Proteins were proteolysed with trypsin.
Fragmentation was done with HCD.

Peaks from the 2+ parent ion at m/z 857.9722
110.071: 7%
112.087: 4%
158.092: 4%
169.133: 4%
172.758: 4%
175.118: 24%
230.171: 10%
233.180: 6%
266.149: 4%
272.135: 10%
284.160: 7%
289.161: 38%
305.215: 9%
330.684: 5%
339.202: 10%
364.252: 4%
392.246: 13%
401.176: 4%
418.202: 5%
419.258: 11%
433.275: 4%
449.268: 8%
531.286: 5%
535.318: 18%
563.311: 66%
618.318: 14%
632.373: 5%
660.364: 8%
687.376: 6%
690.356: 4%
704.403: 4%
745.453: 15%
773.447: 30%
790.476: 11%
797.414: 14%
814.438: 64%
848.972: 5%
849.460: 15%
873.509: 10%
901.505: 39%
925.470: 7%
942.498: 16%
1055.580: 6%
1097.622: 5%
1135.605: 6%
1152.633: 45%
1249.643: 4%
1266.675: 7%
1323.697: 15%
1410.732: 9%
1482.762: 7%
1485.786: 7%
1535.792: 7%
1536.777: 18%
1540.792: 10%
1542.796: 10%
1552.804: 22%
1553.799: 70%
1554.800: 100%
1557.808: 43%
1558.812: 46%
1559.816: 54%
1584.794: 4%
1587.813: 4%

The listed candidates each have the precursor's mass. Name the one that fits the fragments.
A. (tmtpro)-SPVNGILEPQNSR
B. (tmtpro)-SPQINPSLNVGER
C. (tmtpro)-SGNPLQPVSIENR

C = (tmtpro)-SGNPLQPVSIENR.

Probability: 0.99
Annotation:
imm R-NH3 112.09
y1-NH3 158.09
y1 175.12
PVS-H2O internal 266.15
y2-NH3 272.14
PVS internal 284.16
y2 289.16
cleaved tag 305.22
PLQ internal 339.20
a1 364.25
b1 392.25
y3-NH3 401.18
y3 418.20
b2 449.27
y4 531.29
a3 535.32
b3 563.31
y5 618.32
b4 660.36
a5 745.45
b5 773.45
y7-NH3 797.41
y7 814.44
precursor-H2O²⁺ 848.97
precursor-NH3²⁺ 849.46
a6 873.51
b6 901.51
y8-NH3 925.47
y8 942.50
y9 1055.58
b8 1097.62
y10-NH3 1135.61
y10 1152.63
y11-NH3 1249.64
y11 1266.68
y12 1323.70